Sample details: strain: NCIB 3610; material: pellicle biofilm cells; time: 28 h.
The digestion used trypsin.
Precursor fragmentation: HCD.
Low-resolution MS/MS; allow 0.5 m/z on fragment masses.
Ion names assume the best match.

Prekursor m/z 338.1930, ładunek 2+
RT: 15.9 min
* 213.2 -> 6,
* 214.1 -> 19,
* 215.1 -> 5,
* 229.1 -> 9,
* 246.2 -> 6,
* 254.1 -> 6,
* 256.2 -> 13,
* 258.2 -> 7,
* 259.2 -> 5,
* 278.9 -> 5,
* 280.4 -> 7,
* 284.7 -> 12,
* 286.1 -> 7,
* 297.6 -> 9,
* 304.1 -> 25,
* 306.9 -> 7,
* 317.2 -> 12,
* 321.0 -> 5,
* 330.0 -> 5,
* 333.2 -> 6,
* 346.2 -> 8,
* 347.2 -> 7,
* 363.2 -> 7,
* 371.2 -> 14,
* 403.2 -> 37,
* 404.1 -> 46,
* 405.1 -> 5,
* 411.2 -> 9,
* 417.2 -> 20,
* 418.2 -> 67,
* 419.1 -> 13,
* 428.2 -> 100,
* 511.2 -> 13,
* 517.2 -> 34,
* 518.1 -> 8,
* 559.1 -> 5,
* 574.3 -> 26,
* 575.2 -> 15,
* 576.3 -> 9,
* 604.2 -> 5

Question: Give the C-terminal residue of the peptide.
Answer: Arginine [R].

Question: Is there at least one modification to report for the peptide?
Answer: The answer is no.

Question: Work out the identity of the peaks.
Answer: 229.1: y2-NH3, 246.2: y2, 258.2: b3, 317.2: y3, 418.2: y4, 419.1: y4 13C, 517.2: y5, 518.1: y5 13C, 574.3: y6

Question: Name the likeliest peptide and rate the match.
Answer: TGVTAAR 99%